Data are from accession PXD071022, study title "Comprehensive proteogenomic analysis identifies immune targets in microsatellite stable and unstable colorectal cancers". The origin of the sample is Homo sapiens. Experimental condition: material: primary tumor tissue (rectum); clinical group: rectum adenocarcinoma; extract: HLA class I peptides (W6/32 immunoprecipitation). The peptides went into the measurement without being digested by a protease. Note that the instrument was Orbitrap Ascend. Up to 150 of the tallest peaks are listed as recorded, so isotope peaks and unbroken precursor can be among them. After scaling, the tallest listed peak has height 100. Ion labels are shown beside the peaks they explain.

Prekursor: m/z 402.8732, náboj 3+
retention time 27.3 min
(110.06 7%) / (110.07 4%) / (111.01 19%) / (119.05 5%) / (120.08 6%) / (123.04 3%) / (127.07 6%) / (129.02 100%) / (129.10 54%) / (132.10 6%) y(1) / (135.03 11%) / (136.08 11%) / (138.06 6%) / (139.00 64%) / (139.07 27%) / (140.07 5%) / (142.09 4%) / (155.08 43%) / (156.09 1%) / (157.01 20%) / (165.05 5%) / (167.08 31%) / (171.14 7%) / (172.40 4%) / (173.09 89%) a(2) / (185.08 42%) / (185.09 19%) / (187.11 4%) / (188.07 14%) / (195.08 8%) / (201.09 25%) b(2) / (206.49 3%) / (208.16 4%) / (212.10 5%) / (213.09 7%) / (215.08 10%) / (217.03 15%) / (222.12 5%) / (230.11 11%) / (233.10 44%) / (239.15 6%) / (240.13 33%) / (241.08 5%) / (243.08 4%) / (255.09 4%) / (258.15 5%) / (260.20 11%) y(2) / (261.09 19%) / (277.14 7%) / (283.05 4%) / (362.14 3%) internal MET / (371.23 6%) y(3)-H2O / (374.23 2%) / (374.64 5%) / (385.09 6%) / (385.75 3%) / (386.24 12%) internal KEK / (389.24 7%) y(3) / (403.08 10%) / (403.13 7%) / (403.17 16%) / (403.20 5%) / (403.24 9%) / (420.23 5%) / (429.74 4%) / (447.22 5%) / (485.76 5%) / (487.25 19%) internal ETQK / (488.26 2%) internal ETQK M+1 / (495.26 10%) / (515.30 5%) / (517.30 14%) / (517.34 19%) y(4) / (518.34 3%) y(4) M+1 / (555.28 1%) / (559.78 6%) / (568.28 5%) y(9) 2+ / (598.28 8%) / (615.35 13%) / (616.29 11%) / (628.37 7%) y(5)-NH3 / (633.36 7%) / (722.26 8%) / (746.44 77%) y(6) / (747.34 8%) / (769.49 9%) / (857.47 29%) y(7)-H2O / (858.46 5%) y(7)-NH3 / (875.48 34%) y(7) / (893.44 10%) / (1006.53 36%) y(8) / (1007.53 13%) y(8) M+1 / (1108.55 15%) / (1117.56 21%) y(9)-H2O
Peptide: AEMETQKEKI 99%
Modified residues: none
Chemical formula: C50H87N13O19S
Calculated monoisotopic mass: 1205.5962 Da
Error: +1.3 ppm
Cleavages seen: 8 of 9
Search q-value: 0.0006
From protein: Structural maintenance of chromosomes protein 4 (SMC4, Q9NTJ3)